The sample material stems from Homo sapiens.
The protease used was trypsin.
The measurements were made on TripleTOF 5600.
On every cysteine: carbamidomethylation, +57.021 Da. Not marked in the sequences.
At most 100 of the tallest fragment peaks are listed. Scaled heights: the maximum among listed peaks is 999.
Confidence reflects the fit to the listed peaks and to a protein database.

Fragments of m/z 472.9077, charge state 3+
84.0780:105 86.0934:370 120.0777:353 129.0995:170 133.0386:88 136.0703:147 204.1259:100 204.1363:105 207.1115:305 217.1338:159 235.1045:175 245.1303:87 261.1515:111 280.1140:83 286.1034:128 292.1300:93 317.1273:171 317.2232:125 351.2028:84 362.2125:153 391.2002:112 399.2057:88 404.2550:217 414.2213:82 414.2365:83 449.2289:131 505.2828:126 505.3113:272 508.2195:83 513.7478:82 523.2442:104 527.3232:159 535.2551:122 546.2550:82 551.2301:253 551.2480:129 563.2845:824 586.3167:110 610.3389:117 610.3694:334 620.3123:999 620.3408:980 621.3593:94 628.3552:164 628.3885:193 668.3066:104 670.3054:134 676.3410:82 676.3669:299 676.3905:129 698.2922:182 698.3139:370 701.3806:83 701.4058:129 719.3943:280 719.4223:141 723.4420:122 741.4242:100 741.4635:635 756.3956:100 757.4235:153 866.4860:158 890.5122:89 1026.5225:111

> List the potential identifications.
AYGVCFVDTSLGK
Confidence in the match: probable, 90%

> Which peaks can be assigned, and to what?
y2 204.1363 | a2 207.1115 | b2 235.1045 | b3 292.1300 | GVC internal 317.1273 | y3 317.2232 | b4 391.2002 | y4 404.2550 | y9++ 513.7478 | b5 551.2301 | y10++ 563.2845 | a6 670.3054 | b6 698.2922 | y7-H2O 701.3806 | y7 719.3943

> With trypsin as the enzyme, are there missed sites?
Count: 0.

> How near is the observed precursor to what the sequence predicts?
The calculated m/z comes out at 472.8991, for an error of +18.2 ppm.

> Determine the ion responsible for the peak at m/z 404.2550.
It is y4 at m/z 404.2550: the last 4 residues (SLGK), charge 1+.